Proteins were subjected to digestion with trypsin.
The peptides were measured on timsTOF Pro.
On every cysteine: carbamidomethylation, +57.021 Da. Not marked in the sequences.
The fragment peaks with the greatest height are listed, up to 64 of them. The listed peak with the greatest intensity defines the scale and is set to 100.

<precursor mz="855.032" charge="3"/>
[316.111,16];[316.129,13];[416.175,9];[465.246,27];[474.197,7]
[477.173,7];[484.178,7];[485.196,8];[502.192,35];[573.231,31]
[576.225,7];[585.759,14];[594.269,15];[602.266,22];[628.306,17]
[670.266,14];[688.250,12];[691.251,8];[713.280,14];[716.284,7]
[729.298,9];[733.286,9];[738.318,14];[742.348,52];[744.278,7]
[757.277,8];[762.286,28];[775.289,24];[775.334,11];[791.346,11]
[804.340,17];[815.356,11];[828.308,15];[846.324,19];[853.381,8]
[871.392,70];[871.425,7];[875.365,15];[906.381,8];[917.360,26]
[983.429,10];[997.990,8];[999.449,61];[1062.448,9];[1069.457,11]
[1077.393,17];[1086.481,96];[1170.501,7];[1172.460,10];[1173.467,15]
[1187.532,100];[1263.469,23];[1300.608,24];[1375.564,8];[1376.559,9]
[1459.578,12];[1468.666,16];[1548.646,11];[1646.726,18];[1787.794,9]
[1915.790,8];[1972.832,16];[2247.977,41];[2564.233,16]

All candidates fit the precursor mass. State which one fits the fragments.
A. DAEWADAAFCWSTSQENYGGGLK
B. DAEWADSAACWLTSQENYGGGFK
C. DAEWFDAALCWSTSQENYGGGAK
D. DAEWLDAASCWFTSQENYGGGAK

Final answer: B, DAEWADSAACWLTSQENYGGGFK. b and y ions matched to peaks: 5 for A, 21 for B, 3 for C and 3 for D.

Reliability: 99%
Assigned peaks:
mz,ion
465.25,y5
628.31,y6
742.35,y7
871.39,y8
999.45,y9
1086.48,y10
1187.53,y11
594.27,y11++
1300.61,y12
1646.73,y14
2247.98,y20
316.11,b3
502.19,b4
573.23,b5
688.25,b6
775.29,b7
846.32,b8
917.36,b9
1077.39,b10
1263.47,b11
1376.56,b12
853.38,y8-H2O
1069.46,y10-NH3
1170.50,y11-NH3
585.76,y11-NH3++
1468.67,y13-H2O
815.36,y14-NH3++
1972.83,y18-H2O
484.18,b4-H2O
757.28,b7-H2O
828.31,b8-H2O
1459.58,b13-H2O
474.20,a4
316.13,int. EW